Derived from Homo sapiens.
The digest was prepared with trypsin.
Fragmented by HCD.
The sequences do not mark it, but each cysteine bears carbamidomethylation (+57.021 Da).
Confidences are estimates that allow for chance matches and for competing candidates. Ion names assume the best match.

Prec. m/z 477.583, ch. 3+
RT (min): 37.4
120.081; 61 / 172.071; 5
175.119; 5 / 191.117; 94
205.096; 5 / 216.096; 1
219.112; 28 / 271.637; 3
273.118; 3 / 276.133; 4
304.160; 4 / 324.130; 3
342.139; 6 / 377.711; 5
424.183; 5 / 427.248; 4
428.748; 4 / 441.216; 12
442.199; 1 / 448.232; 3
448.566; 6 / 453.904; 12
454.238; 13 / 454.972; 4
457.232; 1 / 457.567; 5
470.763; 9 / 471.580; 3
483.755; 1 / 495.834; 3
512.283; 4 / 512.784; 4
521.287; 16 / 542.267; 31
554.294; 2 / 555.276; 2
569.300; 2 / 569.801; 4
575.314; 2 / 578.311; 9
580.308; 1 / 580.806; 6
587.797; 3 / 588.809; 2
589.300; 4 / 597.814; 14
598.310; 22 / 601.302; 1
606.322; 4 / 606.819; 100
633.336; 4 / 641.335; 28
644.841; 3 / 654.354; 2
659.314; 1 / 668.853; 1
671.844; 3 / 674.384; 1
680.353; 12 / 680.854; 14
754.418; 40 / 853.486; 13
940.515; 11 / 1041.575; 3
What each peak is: 175.119 is y1; 304.160 is y2; 441.216 is y3; 542.267 is y4; 271.637 is y4^2+; 641.335 is y5; 754.418 is y6; 377.711 is y6^2+; 853.486 is y7; 427.248 is y7^2+; 940.515 is y8; 470.763 is y8^2+; 1041.575 is y9; 521.287 is y9^2+; 578.311 is y10^2+; 606.819 is y11^2+; 680.353 is y12^2+; 453.904 is y12^3+; 219.112 is b2; 276.133 is b3; 512.283 is y9-H2O^2+; 569.300 is y10-H2O^2+; 597.814 is y11-H2O^2+; 598.310 is y11-NH3^2+; 671.844 is y12-NH3^2+; 659.314 is b7-H2O; 191.117 is a2; 471.580 is prec-H2O^3+; 172.071 is GN internal; 205.096 is FG internal; 216.096 is NT internal; 273.118 is GNT internal; 120.081 is Imm-F; 454.238 is y12^3+ 13C; 512.784 is y9-H2O^2+ 13C; 680.854 is y12^2+ 13C
Ranked matches:
1. AFGNTSVLVTHQ[+0.9840]R - 99%
Explained intensity: 88%
From protein: Zinc finger protein 684 (ZNF684, Q5T5D7)
Position in protein: 307-319
Measured neutral mass: 1429.727 Da
Stretches of unproven order: none